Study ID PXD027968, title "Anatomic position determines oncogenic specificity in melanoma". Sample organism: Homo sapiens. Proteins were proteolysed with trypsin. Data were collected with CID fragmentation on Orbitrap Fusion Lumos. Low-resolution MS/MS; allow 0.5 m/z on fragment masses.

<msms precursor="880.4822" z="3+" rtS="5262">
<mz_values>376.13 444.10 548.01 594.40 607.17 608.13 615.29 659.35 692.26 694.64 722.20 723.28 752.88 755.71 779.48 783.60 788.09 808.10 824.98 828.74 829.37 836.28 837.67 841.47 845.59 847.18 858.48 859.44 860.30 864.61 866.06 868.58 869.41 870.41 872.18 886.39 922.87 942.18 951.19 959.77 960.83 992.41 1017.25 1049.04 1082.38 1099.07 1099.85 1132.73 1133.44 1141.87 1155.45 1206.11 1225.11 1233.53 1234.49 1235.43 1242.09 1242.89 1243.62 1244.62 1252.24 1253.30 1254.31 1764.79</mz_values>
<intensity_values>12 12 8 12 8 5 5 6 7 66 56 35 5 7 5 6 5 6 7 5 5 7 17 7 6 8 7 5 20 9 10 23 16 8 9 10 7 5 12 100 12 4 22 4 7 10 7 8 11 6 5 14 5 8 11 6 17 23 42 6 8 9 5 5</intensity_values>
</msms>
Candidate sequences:
1. (tmt)-TLYDFPGNDAED(-h2o)LPFK(tmt)K(tmt) (tentative, 40%)
2. (tmt)-TLYDFPGNDAE(-h2o)DLPFK(tmt)K(tmt) (doubtful, 35%)
3. anything else (doubtful, 25%)
These differ only in where the modification sits.
Annotated peaks, assuming the first: 376.13 -> y1; 444.10 -> b2; 594.40 -> y6^2+; 607.17 -> b3; 694.64 -> y8^2+; 722.20 -> b4; 723.28 -> b4 13C; 837.67 -> y11^2+; 886.39 -> y12^2+; 959.77 -> y13^2+; 1017.25 -> y14^2+; 1099.07 -> y15^2+; 1132.73 -> b16^2+; 1234.49 -> b9-18; 1252.24 -> b9